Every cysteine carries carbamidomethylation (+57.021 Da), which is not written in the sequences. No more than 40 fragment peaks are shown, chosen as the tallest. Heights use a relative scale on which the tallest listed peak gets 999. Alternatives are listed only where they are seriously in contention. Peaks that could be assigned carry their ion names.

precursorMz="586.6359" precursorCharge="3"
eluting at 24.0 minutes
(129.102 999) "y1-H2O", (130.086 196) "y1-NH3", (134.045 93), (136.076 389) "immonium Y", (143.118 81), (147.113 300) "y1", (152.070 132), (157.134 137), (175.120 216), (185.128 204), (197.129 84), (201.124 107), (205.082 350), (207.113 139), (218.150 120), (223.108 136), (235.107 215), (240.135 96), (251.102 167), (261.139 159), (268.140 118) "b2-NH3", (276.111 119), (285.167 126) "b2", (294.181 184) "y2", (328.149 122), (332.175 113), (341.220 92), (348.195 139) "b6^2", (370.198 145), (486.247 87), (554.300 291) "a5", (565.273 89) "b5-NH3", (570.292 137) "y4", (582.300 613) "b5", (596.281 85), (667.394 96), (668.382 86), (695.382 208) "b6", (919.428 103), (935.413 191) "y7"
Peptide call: QRPAEIKDYSP[Oxidation]YFK
How sure: more likely than not, 70%
Other contenders: none in contention

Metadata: Species: Mus musculus. Sample conditions: strain: RAW264.7; material: macrophage cell line whole-cell lysate; time: 20 minutes; extract: anti-Gpr54 immunoprecipitation, on-bead tryptic digest. enzyme=trypsin. Spectra from Q Exactive, fragmentation method HCD.